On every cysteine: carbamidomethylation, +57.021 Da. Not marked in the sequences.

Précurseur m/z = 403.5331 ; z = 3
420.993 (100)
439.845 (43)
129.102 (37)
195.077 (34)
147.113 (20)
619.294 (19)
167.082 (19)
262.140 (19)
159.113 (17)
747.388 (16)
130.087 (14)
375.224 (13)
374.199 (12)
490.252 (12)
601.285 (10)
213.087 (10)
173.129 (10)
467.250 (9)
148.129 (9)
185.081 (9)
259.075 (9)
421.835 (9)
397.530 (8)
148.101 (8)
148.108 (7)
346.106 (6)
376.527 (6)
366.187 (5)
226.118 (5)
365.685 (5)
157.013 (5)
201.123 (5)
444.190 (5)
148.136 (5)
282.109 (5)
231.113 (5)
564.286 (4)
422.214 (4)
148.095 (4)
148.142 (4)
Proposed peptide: QM[+15.9949]SVKEDLDK (0.99)
Chemical formula: C49H85N13O20S
Calculated mass: 1207.5755 Da
Intensity explained: 39%
Backbone bonds with an ion: 7 of 9
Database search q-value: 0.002
From protein: Cytoplasmic dynein 1 heavy chain 1 (DYNC1H1, Q14204)
Precursor neutral mass: 1207.577 Da
Fragment assignments:
- y1-H2O, 129.102
- y1, 147.113
- y5, 619.294
- y2, 262.140
- y6, 747.388
- y1-NH3, 130.087
- y3, 375.224
- y6^2, 374.199
- y4, 490.252
- y5-H2O, 601.285
- y8^2, 467.250
- b2-NH3, 259.075
- parent-H2O^3, 397.530
- b3-NH3, 346.106
- y6-NH3^2, 365.685
- b4-H2O, 444.190

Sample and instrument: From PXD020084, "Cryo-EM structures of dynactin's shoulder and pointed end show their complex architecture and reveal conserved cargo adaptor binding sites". The sample analysed here came from Homo sapiens. The sample: run type: fraction series; material: purified dynactin complex from brain; treatment: BS3 crosslinking; dose: 1.5 mM BS3; time: 2 hours crosslinking at 4 °C; extract: strong cation exchange crosslink enrichment; fraction: SCX fractions 18-19. Digestion was done with trypsin. The instrument used was Orbitrap Fusion Lumos.